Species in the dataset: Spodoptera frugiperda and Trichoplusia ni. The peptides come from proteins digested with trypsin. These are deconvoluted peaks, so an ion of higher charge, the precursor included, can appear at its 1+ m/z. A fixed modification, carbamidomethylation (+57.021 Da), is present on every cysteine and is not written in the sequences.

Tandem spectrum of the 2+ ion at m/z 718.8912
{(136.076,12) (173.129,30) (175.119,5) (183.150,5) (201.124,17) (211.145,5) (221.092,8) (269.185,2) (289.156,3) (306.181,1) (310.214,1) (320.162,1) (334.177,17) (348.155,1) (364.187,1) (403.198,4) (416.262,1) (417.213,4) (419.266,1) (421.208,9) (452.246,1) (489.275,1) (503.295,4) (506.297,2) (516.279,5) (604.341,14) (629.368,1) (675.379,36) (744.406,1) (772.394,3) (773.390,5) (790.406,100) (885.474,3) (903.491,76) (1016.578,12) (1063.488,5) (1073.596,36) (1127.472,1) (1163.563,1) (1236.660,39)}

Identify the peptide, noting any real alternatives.
TVYGLLN[Deamidated]ATSAAVR (very strong, 99%)

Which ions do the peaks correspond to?
| m/z | ion |
|---|---|
| 790.406 | y8 |
| 903.491 | y9 |
| 1236.660 | y12 |
| 1073.596 | y11 |
| 675.379 | y7 |
| 173.129 | a2 |
| 201.124 | b2 |
| 334.177 | int. YGL |
| 604.341 | y6 |
| 136.076 | imm(Y) |
| 1016.578 | y10 |
| 421.208 | b4 |
| 221.092 | int. YG |
| 516.279 | b5-H2O |
| 175.119 | y1 |
| 403.198 | b4-H2O |
| 503.295 | y5 |
| 772.394 | y8-H2O |
| 885.474 | y9-H2O |
| 416.262 | y4 |
| 320.162 | int. VYG |
| 364.187 | b3 |
| 629.368 | b6-H2O |
| 452.246 | y9++ |